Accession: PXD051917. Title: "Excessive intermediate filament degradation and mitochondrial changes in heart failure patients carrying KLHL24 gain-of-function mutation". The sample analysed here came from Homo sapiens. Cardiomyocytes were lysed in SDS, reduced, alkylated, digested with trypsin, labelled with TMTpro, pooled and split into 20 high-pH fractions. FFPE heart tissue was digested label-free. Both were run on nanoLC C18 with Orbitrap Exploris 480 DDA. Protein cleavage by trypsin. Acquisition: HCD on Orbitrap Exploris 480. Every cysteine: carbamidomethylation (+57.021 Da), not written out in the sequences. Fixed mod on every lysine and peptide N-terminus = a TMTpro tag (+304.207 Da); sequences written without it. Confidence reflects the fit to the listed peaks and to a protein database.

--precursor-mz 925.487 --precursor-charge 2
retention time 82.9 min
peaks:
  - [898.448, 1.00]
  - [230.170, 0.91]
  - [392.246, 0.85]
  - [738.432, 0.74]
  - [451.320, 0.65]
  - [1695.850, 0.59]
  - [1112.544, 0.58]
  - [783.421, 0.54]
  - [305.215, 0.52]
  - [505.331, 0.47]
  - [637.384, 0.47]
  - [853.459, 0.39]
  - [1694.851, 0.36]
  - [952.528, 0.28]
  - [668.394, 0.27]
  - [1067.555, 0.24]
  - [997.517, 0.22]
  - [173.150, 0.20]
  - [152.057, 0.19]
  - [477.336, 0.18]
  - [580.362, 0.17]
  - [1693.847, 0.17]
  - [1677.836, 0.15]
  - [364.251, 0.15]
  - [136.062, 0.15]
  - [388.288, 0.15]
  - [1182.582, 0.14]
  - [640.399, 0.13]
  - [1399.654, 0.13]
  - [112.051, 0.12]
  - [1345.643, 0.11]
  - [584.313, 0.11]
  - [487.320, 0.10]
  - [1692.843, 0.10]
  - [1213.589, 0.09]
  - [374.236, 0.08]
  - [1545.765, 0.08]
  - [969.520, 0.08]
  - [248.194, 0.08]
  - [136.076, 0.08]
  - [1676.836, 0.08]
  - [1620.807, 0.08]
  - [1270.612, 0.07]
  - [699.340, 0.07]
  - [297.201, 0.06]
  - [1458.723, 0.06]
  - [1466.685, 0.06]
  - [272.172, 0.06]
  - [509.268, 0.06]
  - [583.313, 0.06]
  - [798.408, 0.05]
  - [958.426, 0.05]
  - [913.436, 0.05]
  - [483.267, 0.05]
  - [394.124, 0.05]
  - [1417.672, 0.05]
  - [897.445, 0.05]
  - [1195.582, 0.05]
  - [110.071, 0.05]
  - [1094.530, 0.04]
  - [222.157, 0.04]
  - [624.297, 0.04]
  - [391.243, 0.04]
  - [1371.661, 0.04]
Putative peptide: SLYDDVDTGEK
How sure: confident
Lower-ranked matches: none found
Calculated monoisotopic mass: 1848.9602 Da; Share of listed intensity explained: 67%; Bonds covered: 10 of 10; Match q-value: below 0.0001; Protein match: Collagen alpha-1(XII) chain (COL12A1, Q99715); Protein's organism: Homo sapiens; Observed mass: 1848.959 Da; Order taken from the database: none
Identified fragments:
- Imm-Y, 136.08
- cleaved tag, 305.22
- a1, 364.25
- b1, 392.25
- internal YDD, 394.12
- y1, 451.32
- a2, 477.34
- b2-H2O, 487.32
- b2, 505.33
- y2, 580.36
- y3, 637.38
- a3, 640.40
- b3, 668.39
- y4, 738.43
- b4, 783.42
- y5, 853.46
- b5, 898.45
- y6, 952.53
- a6, 969.52
- b6, 997.52
- y7, 1067.56
- b7-H2O, 1094.53
- b7, 1112.54
- y8, 1182.58
- b8-H2O, 1195.58
- b8, 1213.59
- b9, 1270.61
- y9, 1345.64
- a10, 1371.66
- b10, 1399.65
- y10, 1458.72